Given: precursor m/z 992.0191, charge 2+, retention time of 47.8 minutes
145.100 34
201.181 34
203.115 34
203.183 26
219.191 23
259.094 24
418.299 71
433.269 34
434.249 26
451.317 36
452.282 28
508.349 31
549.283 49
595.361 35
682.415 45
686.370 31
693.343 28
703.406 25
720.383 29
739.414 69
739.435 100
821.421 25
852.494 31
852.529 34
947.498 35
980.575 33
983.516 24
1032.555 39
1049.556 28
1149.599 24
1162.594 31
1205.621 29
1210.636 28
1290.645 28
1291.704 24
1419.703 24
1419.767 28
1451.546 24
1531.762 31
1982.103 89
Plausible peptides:
1. (itraq8)-QMEQISQFLQAAER, 90%
Molecular formula: C78[13C]7H139N24[15N]O27S
Calculated monoisotopic mass: 1982.0198 Da
Precursor mass error: +1.9 ppm
Explained intensity: 13%
Order not fixed by the main ion series: S6-Q7, F8-R14
Identified fragments: b1 433.27 | b3 693.34 | b4 821.42 | precursor-NH3++ 983.52 | y9 1049.56 | b7 1149.60 | y12 1419.70

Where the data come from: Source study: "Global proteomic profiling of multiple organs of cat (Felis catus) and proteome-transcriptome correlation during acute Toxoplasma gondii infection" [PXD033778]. The sample comes from Felis catus. Peptides were produced with trypsin as the protease. What were the spectra measured on? TripleTOF 5600.